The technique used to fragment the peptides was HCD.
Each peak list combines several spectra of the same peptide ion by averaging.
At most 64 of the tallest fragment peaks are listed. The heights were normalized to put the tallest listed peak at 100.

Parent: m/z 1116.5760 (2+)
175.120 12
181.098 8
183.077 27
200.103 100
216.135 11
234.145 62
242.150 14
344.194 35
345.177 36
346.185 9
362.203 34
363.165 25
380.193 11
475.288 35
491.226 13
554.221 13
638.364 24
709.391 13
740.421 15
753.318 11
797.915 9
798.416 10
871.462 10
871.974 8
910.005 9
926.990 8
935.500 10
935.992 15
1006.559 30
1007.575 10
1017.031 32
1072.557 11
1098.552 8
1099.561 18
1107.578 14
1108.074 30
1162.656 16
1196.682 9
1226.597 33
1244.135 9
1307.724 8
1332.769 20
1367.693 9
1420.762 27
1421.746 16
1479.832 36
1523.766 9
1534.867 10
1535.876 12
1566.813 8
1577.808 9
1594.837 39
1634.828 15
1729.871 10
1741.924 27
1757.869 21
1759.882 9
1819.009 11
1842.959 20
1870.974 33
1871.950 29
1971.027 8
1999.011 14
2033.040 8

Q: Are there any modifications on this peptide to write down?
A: Negative.

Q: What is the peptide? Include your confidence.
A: AQYQFDFGLRPSLAYLQSK, 99%

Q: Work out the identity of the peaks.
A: 200.103 (b2), 234.145 (y2), 345.177 (y3-NH3), 1479.832 (y13), 475.288 (y4), 344.194 (y3-H2O), 362.203 (y3), 1870.974 (b16), 1226.597 (b10), 1017.031 (y17++), 1108.074 (parent-NH3++), 1006.559 (y9), 1871.950 (b16 isotope), 1741.924 (y15), 183.077 (b2-NH3), 363.165 (b3), 1757.869 (b15), 1332.769 (y12), 1842.959 (a16), 1162.656 (y10), 935.992 (b16++), 740.421 (y13++), 1999.011 (b17), 242.150 (int. LQ), 1107.578 (parent-H2O++), 709.391 (y6), 491.226 (b4), 554.221 (int. YQFD), 216.135 (y2-H2O), 753.318 (b6), 1072.557 (y18-NH3++), 1007.575 (y9 isotope), 798.416 (b14++ isotope), 871.462 (y15++), 1729.871 (a15), 935.500 (y16++), 797.915 (b14++), 1523.766 (b13), 346.185 (y3-NH3 isotope), 1971.027 (a17), 926.990 (b16-H2O++), 871.974 (y15++ isotope), 2033.040 (y17)

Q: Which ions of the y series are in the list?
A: y2, y3, y4, y6, y9, y10, y12, y13, y15, y16 and y17.

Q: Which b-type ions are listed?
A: b2, b3, b4, b6, b10, b13, b14, b15, b16 and b17.

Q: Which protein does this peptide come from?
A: Outer membrane porin C (ompC, P06996), residues 284 to 302.

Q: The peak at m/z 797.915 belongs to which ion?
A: The ion b14++ accounts for m/z 797.915: the first 14 residues (AQYQFDFGLRPSLA), charge 2+.